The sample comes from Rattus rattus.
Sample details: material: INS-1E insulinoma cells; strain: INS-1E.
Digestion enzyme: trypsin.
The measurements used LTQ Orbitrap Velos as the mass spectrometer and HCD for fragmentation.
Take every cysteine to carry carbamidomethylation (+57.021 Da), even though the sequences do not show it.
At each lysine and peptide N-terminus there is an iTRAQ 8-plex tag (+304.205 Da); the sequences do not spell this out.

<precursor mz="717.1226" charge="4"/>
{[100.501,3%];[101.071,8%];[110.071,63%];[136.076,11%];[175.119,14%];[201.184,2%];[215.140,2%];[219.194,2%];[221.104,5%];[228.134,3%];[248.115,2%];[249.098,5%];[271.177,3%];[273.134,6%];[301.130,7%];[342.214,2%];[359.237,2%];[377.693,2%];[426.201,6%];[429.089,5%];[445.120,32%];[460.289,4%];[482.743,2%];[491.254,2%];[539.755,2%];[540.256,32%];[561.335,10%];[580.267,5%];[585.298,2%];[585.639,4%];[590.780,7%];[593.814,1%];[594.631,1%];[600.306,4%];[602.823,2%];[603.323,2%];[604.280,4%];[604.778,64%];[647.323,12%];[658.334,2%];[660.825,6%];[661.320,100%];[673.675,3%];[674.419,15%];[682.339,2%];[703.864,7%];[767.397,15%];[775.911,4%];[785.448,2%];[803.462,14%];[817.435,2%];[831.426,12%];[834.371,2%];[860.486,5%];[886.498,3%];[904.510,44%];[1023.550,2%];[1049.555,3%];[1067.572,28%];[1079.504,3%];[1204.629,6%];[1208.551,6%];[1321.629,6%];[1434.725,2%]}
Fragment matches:
* 175.119 = y(1) +R
* 359.237 = y(3) +AI
* 460.289 = y(4) +T
* 561.335 = y(5) +T
* 674.419 = y(6) +L
* 803.462 = y(7) +E
* 904.510 = y(8) +T
* 1067.572 = y(9) +Y
* 1204.629 = y(10) +H
* 602.823 = y(10)++
* 580.267 = b(2) +CD
* 426.201 = b(4)++ +RD
* 482.743 = b(5)++ +L
* 1079.504 = b(6) +D
* 540.256 = b(6)++
* 1208.551 = b(7) +E
* 604.778 = b(7)++
* 1321.629 = b(8) +L
* 661.320 = b(8)++
* 1434.725 = b(9) +I
* 767.397 = b(10)++ +V
* 831.426 = b(11)++ +Q
* 600.306 = b(12)+++ +H
* 271.177 = y(2)-NH3
* 342.214 = y(3)-NH3
* 785.448 = y(7)-H2O
* 886.498 = y(8)-H2O
* 1049.555 = y(9)-H2O
* 593.814 = y(10)-H2O++
* 658.334 = y(11)-NH3++
* 834.371 = b(4)-NH3
* 215.140 = internal LT
* 228.134 = internal VQ
* 273.134 = internal HY-CO
* 301.130 = internal HY
* 101.071 = Q immonium
* 110.071 = H immonium
* 136.076 = Y immonium
* 603.323 = y(10)++ isotope
Proposed peptides:
  CDRDLDELIVQHYTELTTAIR | very high, 99%
Modifications: only the fixed ones | Molecular formula: C116[13C]7H201N34[15N]O41S | Calculated mass: 2864.4645 Da | Precursor mass error: -1.1 ppm | Matched intensity: 81% | Bond coverage: 17 of 20 | Source protein: Exocyst complex component 4 (Exoc4, Q62824) | Position in protein: 54-74 | Precursor neutral mass: 2864.461 Da | Order taken from the database: C1-D2, R3-D4, A19-I20